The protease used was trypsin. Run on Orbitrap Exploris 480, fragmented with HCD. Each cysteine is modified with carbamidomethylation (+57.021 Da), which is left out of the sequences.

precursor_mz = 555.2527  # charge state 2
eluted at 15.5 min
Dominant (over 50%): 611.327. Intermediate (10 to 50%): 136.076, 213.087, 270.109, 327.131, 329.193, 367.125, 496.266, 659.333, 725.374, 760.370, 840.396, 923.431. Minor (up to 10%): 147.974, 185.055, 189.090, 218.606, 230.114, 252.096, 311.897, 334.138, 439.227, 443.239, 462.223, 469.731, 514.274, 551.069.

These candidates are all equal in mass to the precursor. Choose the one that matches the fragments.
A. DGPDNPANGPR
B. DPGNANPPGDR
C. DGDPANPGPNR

Selected: A, DGPDNPANGPR. b and y ions matched to peaks: 7 for A, 3 for B and 2 for C.

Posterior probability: 0.99
Matched peaks:
213.087: int. PD
252.096: b3-H2O
270.109: b3
327.131: int. PDN
329.193: y3
367.125: b4-H2O
443.239: y4
514.274: y5
611.327: y6
725.374: y7
840.396: y8